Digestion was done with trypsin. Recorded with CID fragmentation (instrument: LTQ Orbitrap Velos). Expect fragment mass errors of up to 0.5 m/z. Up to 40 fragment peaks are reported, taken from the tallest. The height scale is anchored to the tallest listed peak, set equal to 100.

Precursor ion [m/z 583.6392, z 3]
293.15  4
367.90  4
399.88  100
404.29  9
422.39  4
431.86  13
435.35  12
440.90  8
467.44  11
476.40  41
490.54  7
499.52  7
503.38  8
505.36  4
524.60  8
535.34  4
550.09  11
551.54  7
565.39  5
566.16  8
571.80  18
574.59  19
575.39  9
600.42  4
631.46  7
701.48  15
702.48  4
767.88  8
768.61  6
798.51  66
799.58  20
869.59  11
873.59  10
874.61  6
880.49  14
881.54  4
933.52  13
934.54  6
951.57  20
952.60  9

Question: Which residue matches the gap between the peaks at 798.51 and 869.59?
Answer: Difference 71.08, in line with alanine (A) (residue mass 71.04).

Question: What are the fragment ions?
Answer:
404.29: y3 +EQK
505.36: y4 +T
701.48: y6 +PV
798.51: y7 +P
399.88: y7^2+
869.59: y8 +A
435.35: y8^2+
499.52: y9^2+ +Q
550.09: y10^2+ +T
600.42: y11^2+ +T
767.88: y14^2+ +ATY
880.49: b8
440.90: b8^2+
951.57: b9 +A
476.40: b9^2+
431.86: b8-18^2+
933.52: b9-18
467.44: b9-18^2+
702.48: y6 iso1
799.58: y7 iso1
881.54: b8 iso1
952.60: b9 iso1

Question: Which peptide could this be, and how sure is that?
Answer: ITATYTTQAPPVTEQK
How sure: 99%

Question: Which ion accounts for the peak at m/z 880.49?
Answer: At m/z 880.49 the ion is b8, which denotes the first 8 residues (ITATYTTQ), charge 1+.

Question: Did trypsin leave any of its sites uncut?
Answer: Missed sites: 0.

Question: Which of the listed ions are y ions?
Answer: y3, y4, y6, y7, y8, y9, y10, y11 and y14.